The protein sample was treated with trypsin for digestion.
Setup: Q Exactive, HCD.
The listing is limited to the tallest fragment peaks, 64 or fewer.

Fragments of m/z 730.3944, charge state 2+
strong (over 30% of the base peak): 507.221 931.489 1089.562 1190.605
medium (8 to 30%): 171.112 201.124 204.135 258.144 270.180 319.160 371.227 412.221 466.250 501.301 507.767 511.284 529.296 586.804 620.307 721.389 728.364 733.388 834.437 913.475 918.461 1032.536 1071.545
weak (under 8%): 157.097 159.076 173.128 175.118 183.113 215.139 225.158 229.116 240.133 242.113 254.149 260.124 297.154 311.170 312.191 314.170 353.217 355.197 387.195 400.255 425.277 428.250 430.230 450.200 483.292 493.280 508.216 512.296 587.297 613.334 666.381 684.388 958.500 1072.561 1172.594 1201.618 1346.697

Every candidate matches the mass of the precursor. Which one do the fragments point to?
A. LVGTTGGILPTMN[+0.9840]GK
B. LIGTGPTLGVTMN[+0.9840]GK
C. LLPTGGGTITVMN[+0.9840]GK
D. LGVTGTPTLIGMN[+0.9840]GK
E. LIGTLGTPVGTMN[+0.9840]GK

D: LGVTGTPTLIGMN[+0.9840]GK. For the b and y ions, the match counts are 11 for A, 4 for B, 5 for C, 18 for D and 4 for E.

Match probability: 99%
Marked peaks: internal GV (157.10), internal TG (159.08), b2 (171.11), internal VT-CO (173.13), internal VT-H2O (183.11), internal VT (201.12), y2 (204.14), internal TL (215.14), internal GVT-H2O (240.13), internal TGT-H2O (242.11), internal GVT (258.14), internal TGT (260.12), b3 (270.18), internal PTL (312.19), y3 (319.16), b4-H2O (353.22), b4 (371.23), a5 (400.26), internal PTLI (425.28), b5 (428.25), y4 (450.20), y9²⁺ (466.25), a6 (501.30), y5 (507.22), y10-H2O²⁺ (507.77), b6-H2O (511.28), b6 (529.30), y12-H2O²⁺ (586.80), y12-NH3²⁺ (587.30), internal PTLIGM (613.33), y6 (620.31), p-H2O²⁺ (721.39), y7 (733.39), y8 (834.44), y9-H2O (913.48), y9 (931.49), y10 (1032.54), y11-H2O (1071.55), y11 (1089.56), y12-H2O (1172.59), y12 (1190.61), y14 (1346.70)